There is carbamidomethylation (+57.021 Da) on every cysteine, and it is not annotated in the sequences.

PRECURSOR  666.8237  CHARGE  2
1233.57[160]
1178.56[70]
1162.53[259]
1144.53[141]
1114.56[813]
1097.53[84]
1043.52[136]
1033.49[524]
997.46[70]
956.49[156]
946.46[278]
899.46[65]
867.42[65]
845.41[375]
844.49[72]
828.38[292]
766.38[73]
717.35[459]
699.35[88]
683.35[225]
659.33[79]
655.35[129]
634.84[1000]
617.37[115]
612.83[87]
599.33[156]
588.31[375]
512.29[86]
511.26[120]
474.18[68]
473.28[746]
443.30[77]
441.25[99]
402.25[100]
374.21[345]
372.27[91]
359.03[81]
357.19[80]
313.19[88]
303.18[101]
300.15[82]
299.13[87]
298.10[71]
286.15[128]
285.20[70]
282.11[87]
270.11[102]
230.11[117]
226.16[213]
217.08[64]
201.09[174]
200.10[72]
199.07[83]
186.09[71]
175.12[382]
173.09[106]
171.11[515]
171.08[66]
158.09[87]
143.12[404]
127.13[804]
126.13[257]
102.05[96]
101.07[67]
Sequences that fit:
1) VAESTQEDVAQR - firm
Precursor error: +0.8 ppm; Bonds covered: 11 of 11; Protein match: Amidohydrolase family protein (KCV87_20860, A0AA45L359); Position in protein: 214-225; Species: Actinosynnema pretiosum; Observed mass: 1331.633 Da
Explained peaks: 175.12 is y(1); 303.18 is y(2); 374.21 is y(3); 473.28 is y(4); 588.31 is y(5); 717.35 is y(6); 845.41 is y(7); 946.46 is y(8); 1033.49 is y(9); 1162.53 is y(10); 1233.57 is y(11); 171.11 is b(2); 300.15 is b(3); 158.09 is y(1)-NH3; 286.15 is y(2)-NH3; 357.19 is y(3)-NH3; 828.38 is y(7)-NH3; 1144.53 is y(10)-H2O; 143.12 is a(2); 173.09 is internal AE-CO; 199.07 is internal ES-H2O; 200.10 is internal AQ; 201.09 is internal AE; 217.08 is internal ES; 230.11 is internal TQ; 474.18 is internal TQED; 101.07 is Q immonium; 102.05 is E immonium

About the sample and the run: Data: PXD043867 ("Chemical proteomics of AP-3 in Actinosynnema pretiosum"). The sample under study is from Actinosynnema pretiosum. Recorded for this sample: strain: ATCC 31280; material: mycelium cell lysate; genotype: wild type; extract: photoaffinity probe pull-down, streptavidin enrichment; tmt mix: dead-YNE control probe (126) and QG-YNE AP-3 probe (127). Peptides were produced with trypsin as the protease. Acquisition details: instrument Orbitrap Fusion Lumos, fragmentation HCD.